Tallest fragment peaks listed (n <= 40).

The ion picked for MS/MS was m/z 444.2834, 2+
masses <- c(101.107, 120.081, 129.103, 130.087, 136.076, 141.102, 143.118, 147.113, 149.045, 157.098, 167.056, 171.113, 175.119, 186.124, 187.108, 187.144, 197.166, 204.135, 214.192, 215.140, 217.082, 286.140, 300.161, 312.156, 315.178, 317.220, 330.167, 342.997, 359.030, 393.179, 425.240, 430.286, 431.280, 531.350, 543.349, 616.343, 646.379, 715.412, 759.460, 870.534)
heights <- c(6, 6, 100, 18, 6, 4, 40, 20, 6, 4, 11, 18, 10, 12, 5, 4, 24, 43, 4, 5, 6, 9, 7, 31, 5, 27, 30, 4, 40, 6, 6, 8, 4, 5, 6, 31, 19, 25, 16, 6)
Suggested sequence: KIDTLLGK
Est. probability: 0.99
Competing matches: none found
Chemical formula: C40H74N10O12
Monoisotopic mass: 886.5488 Da
Error: +3.9 ppm
Matched intensity: 54%
Bonds covered: 6 of 7
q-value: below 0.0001
Measured neutral mass: 886.552 Da
Residues the ladder does not order: T4-L5
Peak annotations: 129.103 (y1-H2O) | 204.135 (y2) | 312.156 (int IDT-H2O) | 330.167 (int IDT) | 317.220 (y3) | 147.113 (y1) | 646.379 (y6) | 130.087 (y1-NH3) | 759.460 (y7) | 186.124 (y2-H2O) | 101.107 (a1) | 531.350 (y5) | 315.178 (y6-NH3²⁺) | 187.108 (y2-NH3) | 214.192 (a2)

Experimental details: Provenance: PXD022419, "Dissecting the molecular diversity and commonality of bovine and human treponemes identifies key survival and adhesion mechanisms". Conditions of this sample: material: cell pellet. Cleaved with trypsin. The data come from Q Exactive.